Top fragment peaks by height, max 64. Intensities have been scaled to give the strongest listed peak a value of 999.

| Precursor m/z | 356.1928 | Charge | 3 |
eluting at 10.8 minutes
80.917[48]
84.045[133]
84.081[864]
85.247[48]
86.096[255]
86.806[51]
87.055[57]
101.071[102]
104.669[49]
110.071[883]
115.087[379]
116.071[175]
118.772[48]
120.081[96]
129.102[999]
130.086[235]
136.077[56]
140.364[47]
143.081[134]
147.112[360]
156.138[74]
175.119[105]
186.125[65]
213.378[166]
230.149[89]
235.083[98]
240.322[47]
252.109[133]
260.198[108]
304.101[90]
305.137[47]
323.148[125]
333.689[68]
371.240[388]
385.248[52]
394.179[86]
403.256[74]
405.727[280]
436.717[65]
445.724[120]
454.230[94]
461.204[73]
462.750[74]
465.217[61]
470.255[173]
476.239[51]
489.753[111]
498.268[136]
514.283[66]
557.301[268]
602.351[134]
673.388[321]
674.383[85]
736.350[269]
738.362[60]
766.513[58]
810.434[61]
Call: AANHAAQE(+14.02)LK [0.90]
Formula: C45H75N15O15 | Monoisotopic mass: 1065.5567 Da | Precursor error: -0.1 ppm | Share of listed intensity explained: 67%
Fragment annotation:
* 129.102 = y1-H2O
* 110.071 = Imm-H
* 84.081 = Imm-K-NH3
* 115.087 = a2
* 147.112 = y1
* 673.388 = y6
* 405.727 = y7++
* 86.096 = Imm-L/I
* 130.086 = y1-NH3
* 498.268 = y9++
* 602.351 = y5
* 143.081 = b2
* 84.045 = Imm-Q-NH3
* 252.109 = int. NH
* 323.148 = int. ANH
* 489.753 = y9-NH3++
* 260.198 = y2
* 101.071 = Imm-Q
* 454.230 = y8-NH3++
* 394.179 = b4
* 462.750 = y8++
* 403.256 = y3
* 514.283 = y4-NH3
* 465.217 = b5
* 87.055 = Imm-N
* 385.248 = y3-H2O

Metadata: Sample origin: Maribacter sp. MAR_2009_72. Sample conditions: strain: MAR_2009_72 (DSM 29384); material: cells; medium: HaHa_100V with 0.3 g/L casamino acids; treatment: galactose; dose: 2 g/L; time: harvest at OD600 0.25. Cleaved with trypsin. MS2 spectra: HCD, acquired on Q Exactive HF.